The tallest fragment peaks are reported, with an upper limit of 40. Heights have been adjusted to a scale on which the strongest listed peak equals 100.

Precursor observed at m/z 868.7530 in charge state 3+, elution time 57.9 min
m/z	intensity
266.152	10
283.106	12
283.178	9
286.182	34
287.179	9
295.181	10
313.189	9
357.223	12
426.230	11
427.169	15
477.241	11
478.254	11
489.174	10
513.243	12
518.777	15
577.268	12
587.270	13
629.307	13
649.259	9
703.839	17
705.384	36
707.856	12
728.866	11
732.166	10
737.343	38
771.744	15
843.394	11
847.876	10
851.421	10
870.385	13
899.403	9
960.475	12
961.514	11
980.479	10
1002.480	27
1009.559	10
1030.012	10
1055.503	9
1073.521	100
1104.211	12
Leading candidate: DPQPIGEPPAAPSGVGSLTM(+15.99)ASGGGAPVA
Chance of being right: 60%
Other possibilities: other - 40%
Matched peaks:
266.152	10	internal PPA
283.106	12	n/a
283.178	9	n/a
286.182	34	y3+
287.179	9	n/a
295.181	10	n/a
313.189	9	n/a
357.223	12	n/a
426.230	11	n/a
427.169	15	n/a
477.241	11	n/a
478.254	11	n/a
489.174	10	n/a
513.243	12	n/a
518.777	15	n/a
577.268	12	n/a
587.270	13	n/a
629.307	13	n/a
649.259	9	n/a
703.839	17	n/a
705.384	36	n/a
707.856	12	n/a
728.866	11	n/a
732.166	10	n/a
737.343	38	b7+
771.744	15	n/a
843.394	11	n/a
847.876	10	n/a
851.421	10	n/a
870.385	13	n/a
899.403	9	n/a
960.475	12	n/a
961.514	11	n/a
980.479	10	n/a
1002.480	27	b10+
1009.559	10	n/a
1030.012	10	n/a
1055.503	9	b11-H2O+
1073.521	100	b11+
1104.211	12	n/a

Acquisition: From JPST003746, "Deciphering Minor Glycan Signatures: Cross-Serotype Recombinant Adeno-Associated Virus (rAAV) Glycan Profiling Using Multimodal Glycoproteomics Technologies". Conditions of this sample: organism: adeno-associated virus (recombinant vector); strain: AAV serotype 9; material: purified recombinant AAV vector preparation. Protease for the digest: Asp-N. The mass spectrometer was timsTOF fleX MALDI-2.